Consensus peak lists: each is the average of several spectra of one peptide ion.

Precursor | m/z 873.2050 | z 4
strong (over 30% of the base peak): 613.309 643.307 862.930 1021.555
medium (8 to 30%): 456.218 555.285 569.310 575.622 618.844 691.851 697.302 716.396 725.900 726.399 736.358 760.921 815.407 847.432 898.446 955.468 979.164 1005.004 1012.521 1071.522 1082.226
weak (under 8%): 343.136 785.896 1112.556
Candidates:
1. MNPLVSVLHLYDVVNAPGVTADISHMNTGAVVR: 90%
Modifications: none | Molecular formula: C153H249N43O46S2
Peak annotations: y7 at 716.396; y8 at 847.432; y10 at 1071.522; y14++ at 736.358; y15++ at 785.896; y17++ at 862.930; y17+++ at 575.622; y18++ at 898.446; y19++ at 955.468; y20++ at 1005.004; y28+++ at 979.164; y31+++ at 1082.226; b3 at 343.136; b4 at 456.218; b5 at 555.285; b12++ at 691.851

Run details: Source organism: Zea mays. Acquired with CID fragmentation.